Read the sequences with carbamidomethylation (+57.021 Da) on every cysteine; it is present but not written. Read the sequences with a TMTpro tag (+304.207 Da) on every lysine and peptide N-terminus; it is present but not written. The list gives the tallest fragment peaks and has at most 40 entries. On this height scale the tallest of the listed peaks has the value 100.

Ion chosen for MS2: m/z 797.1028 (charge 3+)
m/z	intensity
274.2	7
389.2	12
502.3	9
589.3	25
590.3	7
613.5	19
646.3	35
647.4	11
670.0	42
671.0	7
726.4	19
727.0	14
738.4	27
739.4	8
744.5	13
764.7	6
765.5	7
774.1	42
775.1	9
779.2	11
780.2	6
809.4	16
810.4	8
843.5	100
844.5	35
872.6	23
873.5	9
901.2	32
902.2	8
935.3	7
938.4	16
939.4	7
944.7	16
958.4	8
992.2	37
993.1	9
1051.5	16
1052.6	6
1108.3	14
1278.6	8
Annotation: y2 +VR (274.2) | y3 +D (389.2) | y4 +L (502.3) | y5 +S (589.3) | y6 +G (646.3) | y7 +Y (809.4) | y8 +E (938.4) | y9 +L (1051.5) | y14(2+) (774.1) | b5 (744.5) | b6 +V (843.5) | b10(2+) (613.5) | b11(2+) +I (670.0) | b14(2+) +LEY (872.6) | b15(2+) +G (901.2) | b16(2+) +S (944.7) | b19(2+) +LDV (1108.3) | b17-H2O(2+) (992.2) | b5-H2O or b12(2+) (726.4) | y5+i (590.3) | y6+i (647.4) | y7+i (810.4) | b6+i (844.5) | y8+i (939.4) | y9+i (1052.6)
Peptide: GPDGLVPGDLILEYGSLDVR
ID confidence: almost certain, 99%
Modified residues: only the fixed ones; Formula: C101[13C]7H174N24[15N]2O34; Bonds covered: 12 of 19; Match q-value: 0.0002; Protein match: Disks large homolog 5 (DLG5, Q8TDM6); Protein positions: 1537-1556; Taxon: Homo sapiens

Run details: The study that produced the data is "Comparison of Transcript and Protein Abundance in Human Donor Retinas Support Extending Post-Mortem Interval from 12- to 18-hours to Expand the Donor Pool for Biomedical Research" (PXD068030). Taxonomy: Homo sapiens. The sample: material: retina (macular punch inferior to fovea); mixed in multiplex: post-mortem interval 12 h and 18 h, 7 donors; fraction: high pH fraction 24% acetonitrile. Enzyme used for proteolysis: trypsin. Instrument and fragmentation method: Orbitrap Eclipse, CID. Fragments were measured at unit resolution, so match them within 0.5 m/z.